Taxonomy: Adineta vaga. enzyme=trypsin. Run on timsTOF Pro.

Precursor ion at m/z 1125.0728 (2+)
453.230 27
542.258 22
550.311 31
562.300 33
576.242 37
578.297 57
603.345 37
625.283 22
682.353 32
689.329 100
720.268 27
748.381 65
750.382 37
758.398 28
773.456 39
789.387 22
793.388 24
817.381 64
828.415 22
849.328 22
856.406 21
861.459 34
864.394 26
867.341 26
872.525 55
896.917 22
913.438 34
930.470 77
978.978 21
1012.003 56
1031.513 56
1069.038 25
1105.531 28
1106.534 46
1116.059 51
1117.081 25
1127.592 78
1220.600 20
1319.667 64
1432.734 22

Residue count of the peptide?
Residues: 18.

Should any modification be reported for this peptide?
No, none to report.

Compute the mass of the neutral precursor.
That works out to 2248.131 Da: (m/z − 1.00728) × 2.

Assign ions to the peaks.
y4 at 562.300, b5 at 576.242, b6 at 689.329, y5 at 748.381, a7 at 789.387, b7 at 817.381, y6 at 861.459, b8-NH3 at 913.438, b8 at 930.470, y16-NH3++ at 978.978, b9 at 1031.513, y8 at 1105.531, p-H2O++ at 1116.059, b10-NH3 at 1127.592, y10 at 1319.667, y11 at 1432.734

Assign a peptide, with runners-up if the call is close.
FQNADLQITIEDLWTQWK
Conf.: almost certain, 99%
Further peaks fit a co-eluting peptide: SGETEDTFIADLVVGLGTGQIK (2+), giving y6 at 603.345, b7 at 720.268, y8 at 773.456, b8 at 867.341, y9 at 872.525